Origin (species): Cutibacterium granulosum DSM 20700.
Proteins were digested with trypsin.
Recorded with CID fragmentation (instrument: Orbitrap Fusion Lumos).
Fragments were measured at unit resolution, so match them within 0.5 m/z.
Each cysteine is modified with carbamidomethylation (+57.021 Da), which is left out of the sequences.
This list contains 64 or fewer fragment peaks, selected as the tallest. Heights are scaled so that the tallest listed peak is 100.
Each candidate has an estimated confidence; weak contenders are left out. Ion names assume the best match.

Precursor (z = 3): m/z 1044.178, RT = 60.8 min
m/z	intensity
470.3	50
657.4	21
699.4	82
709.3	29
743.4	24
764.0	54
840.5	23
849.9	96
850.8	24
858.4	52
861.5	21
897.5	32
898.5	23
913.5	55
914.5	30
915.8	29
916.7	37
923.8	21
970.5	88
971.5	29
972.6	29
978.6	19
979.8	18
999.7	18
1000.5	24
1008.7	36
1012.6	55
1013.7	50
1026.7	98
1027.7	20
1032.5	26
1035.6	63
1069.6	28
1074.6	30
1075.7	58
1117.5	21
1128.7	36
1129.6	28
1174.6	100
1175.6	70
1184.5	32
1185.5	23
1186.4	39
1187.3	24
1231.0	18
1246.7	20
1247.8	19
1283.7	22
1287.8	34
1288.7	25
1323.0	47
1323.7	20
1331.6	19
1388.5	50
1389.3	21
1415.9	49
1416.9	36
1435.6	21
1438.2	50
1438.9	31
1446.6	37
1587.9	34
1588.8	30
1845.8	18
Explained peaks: 709.3 (y7); 913.5 (y9); 970.5 (y10); 1117.5 (y11); 1174.6 (y12); 1287.8 (y13); 1415.9 (y14); 1587.9 (y16); 972.6 (y19^2); 1128.7 (y23^2); 1186.4 (y24^2); 1323.0 (y27^2); 1388.5 (y28^2); 1438.2 (y29^2); 1074.6 (b11); 858.4 (b17^2); 470.3 (b4-NH3); 743.4 (b7-NH3); 1000.5 (b10-NH3); 1283.7 (b13-NH3); 914.5 (y9 isotope); 971.5 (y10 isotope); 1175.6 (y12 isotope); 1288.7 (y13 isotope); 1416.9 (y14 isotope); 1588.8 (y16 isotope)
Best match: QKVMSADDAAGLIKDGDQIGFGGFTGSGYPK 99%
Modified residues: none
Share of listed intensity explained: 46%
Backbone bonds with an ion: 15 of 30
Observed mass: 3129.512 Da
Order not shown by the fragments: Q1-K2, S5-D7, A9-G11, I13-D15, G16-D17, G23-F24, T25-K31